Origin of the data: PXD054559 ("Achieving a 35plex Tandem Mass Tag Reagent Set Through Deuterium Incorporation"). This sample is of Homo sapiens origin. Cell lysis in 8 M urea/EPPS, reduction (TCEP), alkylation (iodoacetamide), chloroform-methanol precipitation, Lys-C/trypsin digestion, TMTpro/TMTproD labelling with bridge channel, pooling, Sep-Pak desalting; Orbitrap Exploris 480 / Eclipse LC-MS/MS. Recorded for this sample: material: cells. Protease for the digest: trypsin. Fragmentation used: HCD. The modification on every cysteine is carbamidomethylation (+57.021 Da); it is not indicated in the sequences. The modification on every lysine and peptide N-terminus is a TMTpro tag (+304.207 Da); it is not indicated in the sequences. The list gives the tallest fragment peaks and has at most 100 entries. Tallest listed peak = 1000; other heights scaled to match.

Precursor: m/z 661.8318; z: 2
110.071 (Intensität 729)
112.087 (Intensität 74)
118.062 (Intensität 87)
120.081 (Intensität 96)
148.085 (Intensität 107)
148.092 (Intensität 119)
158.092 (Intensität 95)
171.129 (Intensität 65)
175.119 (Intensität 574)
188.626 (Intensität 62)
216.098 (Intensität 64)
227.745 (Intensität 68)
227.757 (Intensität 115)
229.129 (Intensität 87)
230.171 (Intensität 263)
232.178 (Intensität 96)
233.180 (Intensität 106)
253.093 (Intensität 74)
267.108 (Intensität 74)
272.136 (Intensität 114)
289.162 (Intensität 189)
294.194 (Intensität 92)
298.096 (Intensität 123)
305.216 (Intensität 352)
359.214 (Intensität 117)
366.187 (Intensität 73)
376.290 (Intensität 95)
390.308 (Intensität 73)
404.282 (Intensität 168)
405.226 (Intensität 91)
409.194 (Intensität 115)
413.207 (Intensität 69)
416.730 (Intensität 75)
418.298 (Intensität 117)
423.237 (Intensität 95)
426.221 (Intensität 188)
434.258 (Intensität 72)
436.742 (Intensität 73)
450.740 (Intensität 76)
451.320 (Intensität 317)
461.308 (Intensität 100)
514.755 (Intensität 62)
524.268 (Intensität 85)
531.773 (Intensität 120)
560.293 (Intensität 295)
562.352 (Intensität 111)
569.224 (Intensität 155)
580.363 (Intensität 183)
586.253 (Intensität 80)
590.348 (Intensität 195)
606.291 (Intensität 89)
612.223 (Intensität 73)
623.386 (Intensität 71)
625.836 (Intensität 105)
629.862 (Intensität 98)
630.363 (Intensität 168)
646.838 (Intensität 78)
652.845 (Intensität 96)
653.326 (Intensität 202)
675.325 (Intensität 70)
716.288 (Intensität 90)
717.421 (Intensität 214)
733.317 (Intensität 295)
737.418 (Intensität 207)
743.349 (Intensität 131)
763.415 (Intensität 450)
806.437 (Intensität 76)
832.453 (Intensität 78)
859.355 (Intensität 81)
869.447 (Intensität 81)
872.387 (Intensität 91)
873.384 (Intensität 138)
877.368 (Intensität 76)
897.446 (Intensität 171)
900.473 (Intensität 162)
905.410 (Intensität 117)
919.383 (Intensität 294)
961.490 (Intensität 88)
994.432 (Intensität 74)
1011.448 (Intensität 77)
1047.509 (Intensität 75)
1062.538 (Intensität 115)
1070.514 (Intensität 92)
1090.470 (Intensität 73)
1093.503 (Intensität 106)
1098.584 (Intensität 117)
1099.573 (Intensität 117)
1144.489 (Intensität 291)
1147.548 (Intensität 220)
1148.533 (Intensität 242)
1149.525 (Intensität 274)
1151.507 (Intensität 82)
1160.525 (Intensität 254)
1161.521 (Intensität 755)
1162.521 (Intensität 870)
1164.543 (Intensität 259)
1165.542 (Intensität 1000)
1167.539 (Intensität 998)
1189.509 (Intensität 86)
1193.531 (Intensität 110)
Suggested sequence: VGEFCHNR, 99%
Precursor error: -2.4 ppm
Explained intensity: 28%
Bond coverage: 7 of 7
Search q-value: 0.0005
Species: Homo sapiens
Measured neutral mass: 1321.649 Da
Labelled peaks:
110.071: immonium H
175.119: y1+
305.216: cleaved tag
733.317: y5+
919.383: y7+
737.418: b4+
653.326: precursor-NH3++
590.348: b3+
289.162: y2+
426.221: y3+
897.446: b5+
404.282: b1+
569.224: y4-NH3+
409.194: y3-NH3+
272.136: y2-NH3+
562.352: a3+
461.308: b2+
120.081: immonium F
158.092: y1-NH3+
376.290: a1+
716.288: y5-NH3+
869.447: a5+
586.253: y4+
112.087: immonium R-NH3